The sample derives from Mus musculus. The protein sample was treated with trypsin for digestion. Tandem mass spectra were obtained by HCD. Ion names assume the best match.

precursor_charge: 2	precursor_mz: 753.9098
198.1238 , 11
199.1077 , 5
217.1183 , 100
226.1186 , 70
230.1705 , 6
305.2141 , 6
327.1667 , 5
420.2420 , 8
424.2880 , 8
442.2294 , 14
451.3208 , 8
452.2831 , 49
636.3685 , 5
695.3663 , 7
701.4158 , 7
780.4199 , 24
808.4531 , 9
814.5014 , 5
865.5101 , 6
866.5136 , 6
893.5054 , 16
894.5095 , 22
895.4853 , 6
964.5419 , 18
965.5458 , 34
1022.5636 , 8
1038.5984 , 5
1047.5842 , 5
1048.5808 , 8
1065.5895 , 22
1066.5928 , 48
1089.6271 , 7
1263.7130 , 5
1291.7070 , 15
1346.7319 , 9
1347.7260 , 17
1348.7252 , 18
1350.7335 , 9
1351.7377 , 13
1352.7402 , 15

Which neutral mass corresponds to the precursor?
It is 1505.805 Da, since (m/z − 1.00728) × 2 gives that value.

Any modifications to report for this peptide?
Yes (a TMTpro tag on the N-terminus).

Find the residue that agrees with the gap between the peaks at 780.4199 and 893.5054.
The gap is 113.0855, which matches leucine or isoleucine (L/I), residue mass 113.0841.

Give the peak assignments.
[(198.1238, "internal PQ-28"), (199.1077, "y2-18"), (217.1183, "y2"), (226.1186, "internal PQ"), (305.2141, "intact tag"), (327.1667, "y3-18"), (424.2880, "a1"), (442.2294, "y4"), (452.2831, "b1"), (636.3685, "b3"), (780.4199, "b5"), (865.5101, "a6"), (866.5136, "a6 13C"), (893.5054, "b6"), (964.5419, "b7"), (1047.5842, "b8-18"), (1065.5895, "b8")]

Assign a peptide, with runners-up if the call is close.
(+304.21)-FPSSGLATPQPT (99%)

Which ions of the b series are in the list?
b1, b3, b5, b6, b7 and b8.

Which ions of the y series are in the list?
y2 and y4.